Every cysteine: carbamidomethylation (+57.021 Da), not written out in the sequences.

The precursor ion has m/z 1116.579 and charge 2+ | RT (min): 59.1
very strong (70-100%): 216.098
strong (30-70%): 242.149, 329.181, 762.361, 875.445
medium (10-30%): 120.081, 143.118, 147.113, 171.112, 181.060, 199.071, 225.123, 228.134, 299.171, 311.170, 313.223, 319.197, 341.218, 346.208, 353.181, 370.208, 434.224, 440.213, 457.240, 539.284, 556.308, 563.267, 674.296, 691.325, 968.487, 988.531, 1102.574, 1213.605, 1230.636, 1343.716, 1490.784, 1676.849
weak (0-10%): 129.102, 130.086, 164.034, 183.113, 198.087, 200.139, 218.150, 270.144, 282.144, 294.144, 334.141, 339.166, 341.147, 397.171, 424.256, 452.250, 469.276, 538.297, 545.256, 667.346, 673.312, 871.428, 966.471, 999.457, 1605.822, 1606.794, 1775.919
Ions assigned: imm. F = 120.08, y1-18 = 129.10, y1-17 = 130.09, VA-28 internal = 143.12, y1 = 147.11, VA internal = 171.11, b2-18 = 198.09, b2-17 = 199.07, y2-18 = 200.14, b2 = 216.10, y2 = 218.15, QV internal = 228.13, QL internal = 242.15, QVA internal = 299.17, b3-18 = 311.17, y3 = 319.20, b3 = 329.18, ADF internal = 334.14, LQV internal = 341.22, QLQ internal = 370.21, y4 = 434.22, b4-17 = 440.21, b4 = 457.24, QLQV internal = 469.28, b5-18 = 538.30, b5-17 = 539.28, y5-18 = 545.26, b5 = 556.31, y5 = 563.27, y6-18 = 673.31, y6-17 = 674.30, y6 = 691.33, y7 = 762.36, b8-18 = 871.43, y8 = 875.45, y9 = 988.53, y10 = 1102.57, y11-17 = 1213.61, y11 = 1230.64, y12 = 1343.72, y13 = 1490.78, y14 = 1605.82, y15 = 1676.85, y16 = 1775.92
Sequence: SQLQVADFLQNILAQEDTAK - 99%
PTMs: none | Formula: C97H158N26O34 | Calculated monoisotopic mass: 2231.1434 Da | Protein match: Outer kinetochore KNL1 complex subunit ZWINT (ZWINT, O95229) | Protein's organism: Homo sapiens | Observed mass: 2231.143 Da

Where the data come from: Source organism: Homo sapiens. MS2 fragmentation method: HCD.